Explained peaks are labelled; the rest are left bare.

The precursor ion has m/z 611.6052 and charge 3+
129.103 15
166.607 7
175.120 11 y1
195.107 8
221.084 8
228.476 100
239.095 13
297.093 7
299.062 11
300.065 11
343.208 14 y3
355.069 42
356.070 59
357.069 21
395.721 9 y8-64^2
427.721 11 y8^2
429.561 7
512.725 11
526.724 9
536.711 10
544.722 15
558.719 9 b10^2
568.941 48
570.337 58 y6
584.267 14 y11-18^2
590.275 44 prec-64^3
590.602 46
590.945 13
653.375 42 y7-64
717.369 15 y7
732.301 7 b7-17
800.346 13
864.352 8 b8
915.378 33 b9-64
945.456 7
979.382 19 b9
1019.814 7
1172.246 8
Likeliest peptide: RGGTM[Oxidation]ETDDHM[Oxidation]GGIPAR (probable, 90%)
Mods: oxidation on M5 and oxidation on M11; Chemical formula: C71H117N25O28S2; Calculated monoisotopic mass: 1831.7941 Da; Error: -0.2 ppm; Backbone bonds with an ion: 6 of 16; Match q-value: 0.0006; Precursor neutral mass: 1831.794 Da; Stretches of unproven order: R1-D8, G12-I14, P15-A16

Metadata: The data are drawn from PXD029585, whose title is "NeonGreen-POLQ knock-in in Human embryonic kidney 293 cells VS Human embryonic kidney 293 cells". This sample is of Homo sapiens origin. Experimental condition: strain: HEK-293T; material: nuclear extract; extract: mNeonGreen-Trap immunoprecipitation. The digestion used trypsin. Instrument: Orbitrap Exploris 480; fragmentation: HCD.